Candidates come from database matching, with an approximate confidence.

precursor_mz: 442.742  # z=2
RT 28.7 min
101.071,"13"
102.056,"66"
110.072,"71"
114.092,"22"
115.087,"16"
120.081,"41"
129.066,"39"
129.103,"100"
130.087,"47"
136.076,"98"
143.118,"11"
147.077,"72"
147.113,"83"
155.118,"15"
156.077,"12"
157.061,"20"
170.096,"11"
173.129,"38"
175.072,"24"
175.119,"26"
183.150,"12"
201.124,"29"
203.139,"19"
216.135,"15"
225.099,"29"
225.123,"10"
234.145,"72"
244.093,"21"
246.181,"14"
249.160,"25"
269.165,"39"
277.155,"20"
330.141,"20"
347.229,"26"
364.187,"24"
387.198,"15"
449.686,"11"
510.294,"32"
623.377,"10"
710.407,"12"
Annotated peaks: y1-H2O 129.103 | imm Y 136.076 | y1 147.113 | a2 147.077 | y2 234.145 | y1-NH3 130.087 | internal-SI-CO 173.129 | y4 510.294 | internal-SI 201.124 | y3 347.229 | internal-IY-CO 249.160 | internal-SIY 364.187 | b2 175.072 | b3-H2O 244.093 | internal-IY 277.155 | b2-H2O 157.061 | y2-H2O 216.135 | y6 710.407 | y5 623.377
First choice: SSSIYISK
Match confidence: 0.99
Modifications: none
Formula: C39H65N9O14
Theoretical neutral mass: 883.4651 Da
Cleavages seen: 6 of 7
Order not shown by the fragments: none

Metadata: Derived from Equus caballus. The sample: material: synovial fluid; extract: ProteoMiner depleted. Proteins were digested with trypsin. Instrument = Q Exactive.